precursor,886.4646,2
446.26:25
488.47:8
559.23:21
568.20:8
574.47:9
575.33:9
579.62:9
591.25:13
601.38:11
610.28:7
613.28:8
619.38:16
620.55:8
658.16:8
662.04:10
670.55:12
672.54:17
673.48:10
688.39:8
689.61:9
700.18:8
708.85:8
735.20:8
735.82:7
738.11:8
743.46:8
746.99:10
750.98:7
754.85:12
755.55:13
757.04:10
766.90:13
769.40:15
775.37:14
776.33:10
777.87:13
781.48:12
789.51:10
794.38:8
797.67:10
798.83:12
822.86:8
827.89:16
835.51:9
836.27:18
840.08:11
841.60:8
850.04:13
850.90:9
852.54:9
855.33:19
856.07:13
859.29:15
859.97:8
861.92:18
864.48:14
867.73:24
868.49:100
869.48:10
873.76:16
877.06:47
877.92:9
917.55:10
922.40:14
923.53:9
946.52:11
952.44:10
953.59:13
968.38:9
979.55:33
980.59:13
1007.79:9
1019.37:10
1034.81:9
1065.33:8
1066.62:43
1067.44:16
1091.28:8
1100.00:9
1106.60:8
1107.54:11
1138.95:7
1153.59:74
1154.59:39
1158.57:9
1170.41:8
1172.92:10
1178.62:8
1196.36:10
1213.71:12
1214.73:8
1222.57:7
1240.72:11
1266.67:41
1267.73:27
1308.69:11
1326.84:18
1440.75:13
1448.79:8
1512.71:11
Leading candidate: VYSGVLSSGSYILNANK, probability 99%
Modified residues: none
Molecular formula: C79H126N20O26
Monoisotopic mass: 1770.9152 Da
Intensity explained: 40%
Cleavages seen: 11 of 16
From protein: Elongation factor G, chloroplastic (KP509_04G106300, A0A8T2UVZ8)
Fragment assignments: y4 = 446.26, y5 = 559.23, b6-H2O = 601.38, b6 = 619.38, b6 isotope = 620.55, y6 = 672.54, y6 isotope = 673.48, b7-H2O = 688.39, y15++ = 755.55, b8-H2O = 775.37, y7 = 835.51, p-H2O++ = 877.06, y8 = 922.40, y8 isotope = 923.53, y9 = 979.55, y9 isotope = 980.59, y10 = 1066.62, y10 isotope = 1067.44, y11 = 1153.59, y11 isotope = 1154.59, b12 = 1213.71, b12 isotope = 1214.73, y12 = 1266.67, y12 isotope = 1267.73, b13-H2O = 1308.69, b13 = 1326.84, b14 = 1440.75

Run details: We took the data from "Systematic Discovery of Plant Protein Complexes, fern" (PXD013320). The sample under study is from Ceratopteris richardii. Sample details: run type: fraction series; material: frond extract; extract: native extract, size exclusion chromatography. Digestion protease: trypsin. What were the spectra measured on? Orbitrap Fusion. Fragment tolerance: 0.5 m/z.